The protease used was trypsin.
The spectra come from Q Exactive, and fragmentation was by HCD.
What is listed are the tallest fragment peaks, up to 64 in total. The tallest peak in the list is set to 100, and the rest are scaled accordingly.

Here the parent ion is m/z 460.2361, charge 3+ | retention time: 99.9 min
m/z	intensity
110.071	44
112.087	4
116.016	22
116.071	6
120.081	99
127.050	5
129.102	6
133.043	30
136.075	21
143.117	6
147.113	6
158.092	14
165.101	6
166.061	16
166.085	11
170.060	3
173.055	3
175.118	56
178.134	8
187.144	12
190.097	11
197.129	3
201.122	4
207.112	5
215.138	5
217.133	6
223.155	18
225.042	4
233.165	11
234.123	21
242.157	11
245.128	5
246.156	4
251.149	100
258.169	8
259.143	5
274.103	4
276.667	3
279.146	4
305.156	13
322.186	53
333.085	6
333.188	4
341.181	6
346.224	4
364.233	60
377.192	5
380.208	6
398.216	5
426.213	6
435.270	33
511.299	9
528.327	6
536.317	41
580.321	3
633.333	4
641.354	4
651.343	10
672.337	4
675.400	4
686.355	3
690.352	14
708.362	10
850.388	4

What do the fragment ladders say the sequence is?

Neutral precursor mass: 1377.686 Da, from m/z 460.2361 at charge 3+.

y series, C-terminal end first, starting from the mass of water plus a proton (19.018):
y1 175.118: +156.100 = R
y2 322.186: +147.068 = F
y3 435.270: +113.084 = L/I
y4 536.317: +101.047 = T
y5 651.343: +115.026 = D
y6 708.362: +57.019 = G
Last y ion to MH+: 670.33 = an unresolved gap

b-ion ladder, read starting at the N-terminus, from a single proton (1.007):
b2 251.149: +250.142 = a mass that would fit H + L/I
b3 364.233: +113.084 = L/I
b4 511.299: +147.066 = F

The complement of y 708.362 lies 160.04 from b 511.299: C(+57.02)

So far the sequence reads <gap 250.142>LFC[Carbamidomethyl]GDTLFR, with masses in place of the unread parts. Read L as L or I.

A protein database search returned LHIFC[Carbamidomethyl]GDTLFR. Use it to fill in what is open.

250.142 = LH (calculated 250.143)
Peptide mass: 1377.686 Da (calculated).

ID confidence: 99%
Explained peaks: {"imm. H": 110.071, "imm. R-NH3": 112.087, "imm. F": 120.081, "imm. C(cam)": 133.043, "y1-NH3": 158.092, "int(GD)": 173.055, "y1": 175.118, "int(TL-CO)": 187.144, "int(TL-H2O)": 197.129, "int(TL)": 215.138, "a2": 223.155, "b2": 251.149, "int(GDT)": 274.103, "y2-NH3": 305.156, "y2": 322.186, "int(C[Carbamidomethyl]GD)": 333.085, "b3-H2O": 346.224, "b3": 364.233, "int(HIF)": 398.216, "y3": 435.270, "b4": 511.299, "y4": 536.317, "y5-H2O": 633.333, "y5": 651.343, "y6-H2O": 690.352, "y6": 708.362, "y7-H2O": 850.388}